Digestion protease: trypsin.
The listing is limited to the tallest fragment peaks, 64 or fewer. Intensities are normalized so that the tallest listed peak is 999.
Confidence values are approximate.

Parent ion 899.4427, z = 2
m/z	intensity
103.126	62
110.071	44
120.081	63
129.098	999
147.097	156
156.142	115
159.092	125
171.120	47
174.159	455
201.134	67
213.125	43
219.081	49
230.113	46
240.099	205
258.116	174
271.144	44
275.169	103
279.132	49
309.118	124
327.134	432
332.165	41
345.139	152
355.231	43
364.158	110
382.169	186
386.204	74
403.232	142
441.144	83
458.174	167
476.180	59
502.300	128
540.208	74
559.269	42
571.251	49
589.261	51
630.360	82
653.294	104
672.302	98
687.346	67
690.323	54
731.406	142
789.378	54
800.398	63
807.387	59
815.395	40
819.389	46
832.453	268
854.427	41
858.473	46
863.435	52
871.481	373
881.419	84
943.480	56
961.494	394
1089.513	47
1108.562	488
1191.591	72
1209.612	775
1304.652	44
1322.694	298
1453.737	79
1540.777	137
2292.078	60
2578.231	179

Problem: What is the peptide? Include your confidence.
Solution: EQSMLTFETTQVQGAK
Certainty: 90%

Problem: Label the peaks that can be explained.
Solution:
imm(F) 120.08
internal-SM 219.08
a2 230.11
b2-18 240.10
y3 275.17
b3-18 327.13
internal-SML 332.17
b3 345.14
y4-17 386.20
y4 403.23
b4-18 458.17
b4 476.18
y5 502.30
b5-18 571.25
b5 589.26
y6 630.36
b6-18 672.30
b6 690.32
y7 731.41
y8 832.45
y9-18 943.48
y9 961.49
y10 1108.56
y11-18 1191.59
y11 1209.61
y12 1322.69
y13 1453.74
y14 1540.78

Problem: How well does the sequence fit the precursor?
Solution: Using the theoretical m/z of 899.4380, one obtains an error of +5.2 ppm.

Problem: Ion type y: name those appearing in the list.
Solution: y3, y4, y5, y6, y7, y8, y9, y10, y11, y12, y13 and y14.